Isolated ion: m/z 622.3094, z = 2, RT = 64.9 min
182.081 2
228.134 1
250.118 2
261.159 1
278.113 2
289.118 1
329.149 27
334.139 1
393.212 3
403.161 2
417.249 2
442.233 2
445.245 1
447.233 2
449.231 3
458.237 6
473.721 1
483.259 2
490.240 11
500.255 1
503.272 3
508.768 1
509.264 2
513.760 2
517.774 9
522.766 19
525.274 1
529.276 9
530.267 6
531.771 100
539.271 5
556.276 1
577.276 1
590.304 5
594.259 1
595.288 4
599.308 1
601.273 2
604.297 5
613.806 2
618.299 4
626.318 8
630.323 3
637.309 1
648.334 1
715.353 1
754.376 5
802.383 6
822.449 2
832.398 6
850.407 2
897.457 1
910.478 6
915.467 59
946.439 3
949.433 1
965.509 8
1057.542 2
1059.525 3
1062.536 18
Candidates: {"DAFRQPSLFY": "very strong"}
Modified residues: none; Precursor mass error: +0.7 ppm; Bonds covered: 8 of 9; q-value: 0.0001; From protein: Mitogen-activated protein kinase kinase kinase 5 (MAP3K5, Q99683); Taxon: Homo sapiens; Order taken from the database: D1-A2
Ions assigned: 182.081 [y1] | 261.159 [int LF] | 329.149 [y2] | 334.139 [b3] | 442.233 [y3] | 445.245 [int PSLF] | 447.233 [y7-17^2+] | 449.231 [b8-18^2+] | 458.237 [b8^2+] | 490.240 [b4] | 503.272 [int AFRQ] | 522.766 [b9-18^2+] | 529.276 [y8^2+] | 531.771 [b9^2+] | 556.276 [y9-17^2+] | 590.304 [a5] | 601.273 [b5-17] | 618.299 [b5] | 626.318 [y5] | 715.353 [b6] | 754.376 [y6] | 802.383 [b7] | 897.457 [b8-18] | 910.478 [y7] | 915.467 [b8] | 1057.542 [y8] | 1062.536 [b9]

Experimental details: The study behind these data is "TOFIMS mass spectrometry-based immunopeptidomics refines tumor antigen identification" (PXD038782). Organism of origin: Homo sapiens. The study implements ion mobility timsTOF mass spectrometry for immunopeptidomics of HLA-presented peptides and compares it with orbitrap-based immunopeptidomics on benign and malignant primary samples of solid tissue and hematological origin. Benign tissue immunopeptidomes were used to build reference databases and to identify tumor antigens. Protease: none. Spectra were acquired by CID fragmentation.